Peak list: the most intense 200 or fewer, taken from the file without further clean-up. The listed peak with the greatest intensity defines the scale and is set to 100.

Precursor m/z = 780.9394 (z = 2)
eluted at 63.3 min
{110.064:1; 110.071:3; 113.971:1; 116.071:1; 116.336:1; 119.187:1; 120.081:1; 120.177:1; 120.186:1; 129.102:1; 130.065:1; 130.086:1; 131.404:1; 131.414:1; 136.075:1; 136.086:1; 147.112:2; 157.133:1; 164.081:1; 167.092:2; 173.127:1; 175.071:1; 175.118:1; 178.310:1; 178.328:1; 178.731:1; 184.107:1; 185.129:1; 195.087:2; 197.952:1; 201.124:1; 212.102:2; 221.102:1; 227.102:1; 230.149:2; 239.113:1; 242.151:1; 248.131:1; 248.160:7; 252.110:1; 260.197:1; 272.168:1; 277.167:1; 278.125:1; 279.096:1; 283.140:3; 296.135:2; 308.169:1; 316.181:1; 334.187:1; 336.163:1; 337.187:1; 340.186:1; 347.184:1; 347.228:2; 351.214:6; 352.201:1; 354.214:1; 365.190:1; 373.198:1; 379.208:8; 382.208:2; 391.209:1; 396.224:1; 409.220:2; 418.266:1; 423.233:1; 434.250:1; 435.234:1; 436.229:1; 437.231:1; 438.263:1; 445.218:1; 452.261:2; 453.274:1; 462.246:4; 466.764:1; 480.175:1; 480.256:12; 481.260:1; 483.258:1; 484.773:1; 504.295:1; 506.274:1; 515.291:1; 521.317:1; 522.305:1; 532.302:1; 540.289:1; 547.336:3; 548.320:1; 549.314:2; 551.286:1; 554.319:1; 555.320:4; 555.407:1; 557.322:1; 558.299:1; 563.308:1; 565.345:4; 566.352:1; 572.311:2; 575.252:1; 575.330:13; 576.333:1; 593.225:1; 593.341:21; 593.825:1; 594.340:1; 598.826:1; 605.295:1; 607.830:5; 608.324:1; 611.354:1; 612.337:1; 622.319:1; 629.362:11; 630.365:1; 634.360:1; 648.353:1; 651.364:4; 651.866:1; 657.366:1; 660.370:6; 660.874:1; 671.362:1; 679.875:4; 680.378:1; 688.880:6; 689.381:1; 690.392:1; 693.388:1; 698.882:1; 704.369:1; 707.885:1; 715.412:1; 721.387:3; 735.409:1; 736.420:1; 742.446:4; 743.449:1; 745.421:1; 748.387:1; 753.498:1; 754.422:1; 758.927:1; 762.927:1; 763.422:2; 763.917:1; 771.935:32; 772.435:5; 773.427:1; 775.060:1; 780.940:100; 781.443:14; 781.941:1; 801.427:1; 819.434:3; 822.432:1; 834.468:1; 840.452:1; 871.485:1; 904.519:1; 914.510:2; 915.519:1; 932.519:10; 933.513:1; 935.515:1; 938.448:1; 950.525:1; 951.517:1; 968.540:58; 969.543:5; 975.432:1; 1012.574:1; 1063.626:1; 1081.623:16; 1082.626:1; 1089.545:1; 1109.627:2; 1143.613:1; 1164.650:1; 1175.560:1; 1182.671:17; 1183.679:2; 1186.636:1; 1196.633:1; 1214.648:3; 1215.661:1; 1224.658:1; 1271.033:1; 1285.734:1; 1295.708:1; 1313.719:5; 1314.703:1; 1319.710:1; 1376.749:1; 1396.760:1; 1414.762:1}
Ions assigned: 147.112: y(1), 248.160: y(2), 347.228: y(3), 418.266: y(4), 629.362: y(6), 742.446: y(7), 871.485: y(8), 968.540: y(9), 484.773: y(9)²⁺, 1081.623: y(10), 1182.671: y(11), 660.370: y(12)²⁺, 1376.749: y(13), 688.880: y(13)²⁺, 745.421: y(14)²⁺, 185.129: b(2), 242.151: b(3), 379.208: b(4), 480.256: b(5), 593.341: b(6), 819.434: b(8), 932.519: b(9), 466.764: b(9)²⁺, 515.291: b(10)²⁺, 1143.613: b(11), 572.311: b(11)²⁺, 1214.648: b(12), 607.830: b(12)²⁺, 1313.719: b(13), 657.366: b(13)²⁺, 1414.762: b(14), 707.885: b(14)²⁺, 129.102: y(1)-H2O, 130.086: y(1)-NH3, 230.149: y(2)-H2O, 611.354: y(6)-H2O, 612.337: y(6)-NH3, 950.525: y(9)-H2O, 951.517: y(9)-NH3, 1164.650: y(11)-H2O, 651.364: y(12)-H2O²⁺, 679.875: y(13)-H2O²⁺, 736.420: y(14)-H2O²⁺, 462.246: b(5)-H2O, 575.330: b(6)-H2O, 801.427: b(8)-H2O, 914.510: b(9)-H2O, 563.308: b(11)-H2O²⁺, 1196.633: b(12)-H2O, 598.826: b(12)-H2O²⁺, 1295.708: b(13)-H2O, 648.353: b(13)-H2O²⁺, 1396.760: b(14)-H2O, 698.882: b(14)-H2O²⁺, 157.133: a(2), 351.214: a(4), 452.261: a(5), 565.345: a(6), 904.519: a(9), 771.935: p-H2O²⁺, 780.940: p²⁺, 167.092: internal GH-CO, 173.127: internal VT-CO, 184.107: internal PN-CO, 195.087: internal GH, 201.124: internal VT, 212.102: internal PN, 221.102: internal HT-H2O, 227.102: internal PE, 239.113: internal HT, 278.125: internal GHT-H2O, 283.140: internal PNA, 296.135: internal GHT, 308.169: internal LGH, 340.186: internal LPE, 382.208: internal PNAV, 396.224: internal LPNA, 409.220: internal LGHT, 453.274: internal LPEL, 483.258: internal PNAVT, 551.286: internal PELPN, 622.319: internal PELPNA, 110.071: imm(H), 481.260: b(5) isotope, 566.352: a(6) isotope, 576.333: b(6)-H2O isotope, 594.340: b(6) isotope, 630.365: y(6) isotope, 651.866: y(12)-H2O²⁺ isotope, 660.874: y(12)²⁺ isotope, 680.378: y(13)-H2O²⁺ isotope, 689.381: y(13)²⁺ isotope, 743.449: y(7) isotope, 772.435: p-H2O²⁺ isotope, 781.443: p²⁺ isotope, 781.941: p²⁺ 2nd isotope, 915.519: b(9)-H2O isotope, 969.543: y(9) isotope, 1082.626: y(10) isotope, 1183.679: y(11) isotope, 1215.661: b(12) isotope
Match: ALGHTLPELPNAVTK
How sure: 0.99
PTMs: none
Molecular formula: C70H117N19O21
Share of listed intensity explained: 89%
Backbone bonds with an ion: 14 of 14
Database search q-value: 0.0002

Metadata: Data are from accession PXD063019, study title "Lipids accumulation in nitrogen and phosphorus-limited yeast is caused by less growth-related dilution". Species listed for the study: Yarrowia lipolytica and Rhodotorula toruloides. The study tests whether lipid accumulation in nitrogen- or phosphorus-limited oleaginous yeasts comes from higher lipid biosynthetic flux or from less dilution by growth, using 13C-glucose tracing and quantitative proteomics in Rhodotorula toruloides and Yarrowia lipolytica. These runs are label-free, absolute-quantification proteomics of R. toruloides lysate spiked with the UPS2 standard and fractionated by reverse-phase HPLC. Conditions of this sample: strain: IFO0880; material: cells; method: label-free data-dependent acquisition, Orbitrap Fusion Lumos. Protein cleavage by trypsin. These are HCD spectra.